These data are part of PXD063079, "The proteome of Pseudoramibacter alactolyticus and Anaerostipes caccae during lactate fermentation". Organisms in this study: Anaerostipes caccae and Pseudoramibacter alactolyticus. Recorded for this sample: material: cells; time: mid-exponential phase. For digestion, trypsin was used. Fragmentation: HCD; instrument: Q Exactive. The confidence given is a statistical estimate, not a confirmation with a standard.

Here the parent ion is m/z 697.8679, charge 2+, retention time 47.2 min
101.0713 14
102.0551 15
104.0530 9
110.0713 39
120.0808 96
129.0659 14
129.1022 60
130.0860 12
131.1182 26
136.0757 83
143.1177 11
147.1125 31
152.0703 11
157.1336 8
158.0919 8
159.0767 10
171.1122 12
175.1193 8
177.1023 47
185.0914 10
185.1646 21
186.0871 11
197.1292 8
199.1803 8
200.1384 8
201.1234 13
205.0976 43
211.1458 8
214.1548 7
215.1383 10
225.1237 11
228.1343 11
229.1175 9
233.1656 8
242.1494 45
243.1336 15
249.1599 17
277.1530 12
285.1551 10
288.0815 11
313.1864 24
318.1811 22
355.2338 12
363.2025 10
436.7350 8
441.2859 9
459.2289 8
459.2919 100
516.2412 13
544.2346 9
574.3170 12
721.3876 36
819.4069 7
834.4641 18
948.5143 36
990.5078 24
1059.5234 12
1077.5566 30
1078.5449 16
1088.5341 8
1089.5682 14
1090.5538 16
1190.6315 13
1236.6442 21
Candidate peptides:
#1 GFLENLFDPSKK 0.99
Modified residues: none | Elemental formula: C65H99N15O19 | Precursor error: -2.1 ppm | Matched intensity: 48% | Bonds covered: 8 of 11 | From protein: Protein translocase subunit SecA (secA, E6MGH3) | Position in protein: 2-13 | Residues whose order the peaks leave open: G1-F2, P9-K11
Marked peaks: 102.06 (imm(E)); 120.08 (imm(F)); 129.10 (y1-H2O); 130.09 (y1-NH3); 147.11 (y1); 177.10 (a2); 205.10 (b2); 313.19 (int. PSK); 318.18 (b3); 441.29 (y4-H2O); 459.29 (y4); 544.23 (b5-NH3); 574.32 (y5); 721.39 (y6); 834.46 (y7); 948.51 (y8); 1077.56 (y9); 1190.63 (y10)